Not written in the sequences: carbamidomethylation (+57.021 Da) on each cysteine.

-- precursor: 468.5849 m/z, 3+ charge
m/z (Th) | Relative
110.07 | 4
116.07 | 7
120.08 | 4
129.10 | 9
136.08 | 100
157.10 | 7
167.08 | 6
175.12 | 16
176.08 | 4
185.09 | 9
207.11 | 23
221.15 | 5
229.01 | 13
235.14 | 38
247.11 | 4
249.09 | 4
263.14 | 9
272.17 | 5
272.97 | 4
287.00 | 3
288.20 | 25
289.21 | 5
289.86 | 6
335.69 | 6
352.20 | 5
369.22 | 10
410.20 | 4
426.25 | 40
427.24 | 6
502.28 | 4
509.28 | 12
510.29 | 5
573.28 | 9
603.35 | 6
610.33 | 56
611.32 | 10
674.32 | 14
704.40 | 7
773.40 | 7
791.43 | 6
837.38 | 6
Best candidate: LEPKVYTM[Oxidation]GPPR
How sure: 0.99
Molecular formula: C63H102N16O18S; Precursor mass error: +3.6 ppm; Cleavages seen: 7 of 11; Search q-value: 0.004; Peptide ends: one end was not made by the enzyme
Marked peaks: 136.08 Y immonium; 175.12 y1; 272.17 y2; 352.20 y3-NH3; 369.22 y3; 410.20 y7-H2O^2; 426.25 y4; 573.28 y5; 610.33 y6-CH4SO; 674.32 y6; 773.40 y7-CH4SO; 837.38 y7

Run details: Sample source (organism): Mus musculus. Conditions of this sample: material: cerebral cortex; genotype: 14-3-3θ S232D knock-in; sex: female; time: 3 months of age; extract: anti-14-3-3θ immunoprecipitation. Peptides were produced with trypsin as the protease. Acquisition details: instrument LTQ Orbitrap Velos, fragmentation HCD.